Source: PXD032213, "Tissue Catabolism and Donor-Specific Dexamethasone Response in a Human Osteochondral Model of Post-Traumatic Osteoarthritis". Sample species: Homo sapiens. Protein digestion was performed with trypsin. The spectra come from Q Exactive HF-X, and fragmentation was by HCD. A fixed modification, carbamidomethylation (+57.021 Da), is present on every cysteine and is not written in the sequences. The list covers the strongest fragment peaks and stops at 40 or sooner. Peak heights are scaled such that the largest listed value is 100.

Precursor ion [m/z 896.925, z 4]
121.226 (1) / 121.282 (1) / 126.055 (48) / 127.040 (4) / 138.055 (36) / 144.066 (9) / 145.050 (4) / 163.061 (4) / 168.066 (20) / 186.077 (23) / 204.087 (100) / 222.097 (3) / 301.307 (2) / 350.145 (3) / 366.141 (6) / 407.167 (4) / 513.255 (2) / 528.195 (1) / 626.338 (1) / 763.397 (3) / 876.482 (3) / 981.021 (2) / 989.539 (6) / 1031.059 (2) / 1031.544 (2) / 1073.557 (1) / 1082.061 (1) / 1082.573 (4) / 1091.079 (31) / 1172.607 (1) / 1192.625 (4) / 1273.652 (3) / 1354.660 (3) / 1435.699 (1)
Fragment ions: 513.26 y4; 626.34 y5 +L; 763.40 y6 +H; 876.48 y7 +L; 138.06 HexNAc fragment oxonium; 144.07 HexNAc fragment oxonium; 168.07 HexNAc-2H2O oxonium; 186.08 HexNAc-H2O oxonium; 204.09 HexNAc oxonium; 366.14 HexHexNAc oxonium; 528.20 Hex2HexNAc oxonium; 989.54 Y0^2+; 1091.08 Y1^2+; 1192.63 Y2^2+; 1273.65 Y3^2+; 1354.66 Y4^2+; 1435.70 Y5^2+
Top candidate: NSFNISNLLVLHLSHNR plus an N-glycan near 1607 Da; its composition is open, high, 90%
Measured neutral mass: 3583.671 Da